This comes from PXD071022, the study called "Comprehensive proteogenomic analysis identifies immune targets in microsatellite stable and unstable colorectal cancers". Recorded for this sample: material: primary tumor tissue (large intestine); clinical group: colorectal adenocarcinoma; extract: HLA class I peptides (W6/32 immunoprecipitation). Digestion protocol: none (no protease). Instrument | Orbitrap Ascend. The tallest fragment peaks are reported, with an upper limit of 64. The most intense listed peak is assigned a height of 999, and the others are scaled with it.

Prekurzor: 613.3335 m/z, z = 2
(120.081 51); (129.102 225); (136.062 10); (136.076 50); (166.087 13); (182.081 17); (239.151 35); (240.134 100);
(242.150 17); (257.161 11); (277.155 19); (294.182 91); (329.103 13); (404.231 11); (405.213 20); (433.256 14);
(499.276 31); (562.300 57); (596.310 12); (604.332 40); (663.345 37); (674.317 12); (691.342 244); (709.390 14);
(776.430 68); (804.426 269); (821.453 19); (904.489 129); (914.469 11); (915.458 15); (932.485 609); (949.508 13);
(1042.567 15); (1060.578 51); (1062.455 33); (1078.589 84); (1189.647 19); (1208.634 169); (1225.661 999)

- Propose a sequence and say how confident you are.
  - RYIEELQKF: 0.99

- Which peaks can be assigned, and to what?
  precursor 1225.66 | b7 932.49 | b6 804.43 | b5 691.34 | a7 904.49 | y2 294.18 | a6 776.43 | b4 562.30 | Imm-F 120.08 | b8 1060.58 | Imm-Y 136.08 | precursor-H2O++ 604.33 | a5 663.35 | y3-NH3 405.21 | y2-NH3 277.16 | LQ internal 242.15 | b8-H2O 1042.57 | b7-NH3 915.46 | b3 433.26 | y1 166.09 | b5-NH3 674.32 | y3-H2O 404.23 | QK internal 257.16 | b7-H2O 914.47

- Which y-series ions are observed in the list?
  y1 and y2.

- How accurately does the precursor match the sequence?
  The computed m/z is 613.3324; the error is therefore +1.8 ppm.

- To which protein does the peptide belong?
  Ras-specific guanine nucleotide-releasing factor RalGPS1 (RALGPS1, Q5JS13), residues 266 to 274.

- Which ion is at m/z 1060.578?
  m/z 1060.578 is labelled b8, which refers to the first 8 residues (RYIEELQK), charge 1+.